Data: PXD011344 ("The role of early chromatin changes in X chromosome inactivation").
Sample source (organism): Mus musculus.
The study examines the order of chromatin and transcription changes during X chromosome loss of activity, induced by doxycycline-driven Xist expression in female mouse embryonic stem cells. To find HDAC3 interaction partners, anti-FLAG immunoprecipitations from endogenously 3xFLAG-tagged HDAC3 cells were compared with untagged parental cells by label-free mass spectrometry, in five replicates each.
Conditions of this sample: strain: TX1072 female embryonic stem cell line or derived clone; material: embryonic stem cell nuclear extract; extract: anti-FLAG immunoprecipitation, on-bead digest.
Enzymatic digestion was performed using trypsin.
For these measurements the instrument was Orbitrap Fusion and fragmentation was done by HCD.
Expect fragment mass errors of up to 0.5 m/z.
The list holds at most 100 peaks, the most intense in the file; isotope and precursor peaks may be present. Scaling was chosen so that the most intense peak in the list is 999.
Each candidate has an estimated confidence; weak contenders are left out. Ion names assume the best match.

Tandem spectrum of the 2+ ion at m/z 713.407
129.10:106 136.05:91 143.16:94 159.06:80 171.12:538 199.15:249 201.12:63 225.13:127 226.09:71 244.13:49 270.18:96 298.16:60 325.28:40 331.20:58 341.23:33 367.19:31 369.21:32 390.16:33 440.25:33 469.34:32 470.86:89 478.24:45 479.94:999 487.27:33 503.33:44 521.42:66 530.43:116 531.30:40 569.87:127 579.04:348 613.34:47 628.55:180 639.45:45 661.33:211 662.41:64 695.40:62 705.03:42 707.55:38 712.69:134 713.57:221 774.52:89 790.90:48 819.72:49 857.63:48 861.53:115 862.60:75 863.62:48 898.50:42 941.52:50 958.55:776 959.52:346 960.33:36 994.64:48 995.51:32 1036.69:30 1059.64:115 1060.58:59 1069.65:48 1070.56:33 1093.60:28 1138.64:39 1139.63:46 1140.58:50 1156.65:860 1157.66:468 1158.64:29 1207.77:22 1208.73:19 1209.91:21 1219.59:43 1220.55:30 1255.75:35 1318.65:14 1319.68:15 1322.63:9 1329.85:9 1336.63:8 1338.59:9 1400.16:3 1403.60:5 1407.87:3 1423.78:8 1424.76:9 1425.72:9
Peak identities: y3 (390.16); y4 (503.33); y6 (661.33); y7 (774.52); y8 (861.53); y9 (958.55); y9++ (479.94); y10 (1059.64); y10++ (530.43); y11 (1156.65); y11++ (579.04); y12 (1255.75); y12++ (628.55); b2 (171.12); b3 (270.18); b4 (367.19); b11 (1036.69); y2-H2O (244.13); y9-NH3 (941.52); y9-H2O++ (470.86); y11-H2O (1138.64); y11-NH3 (1139.63); y11-H2O++ (569.87); a2 (143.16); a5 (440.25); y6 isotope (662.41); y8 isotope (862.60); y9 isotope (959.52); y10 isotope (1060.58); y11 isotope (1157.66)
Suggested sequence: VAVPTPSLGTLQSR [confident]
Calculated mass: 1424.7987 Da; Share of listed intensity explained: 70%; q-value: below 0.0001; Organism: Mus musculus; Observed mass: 1424.799 Da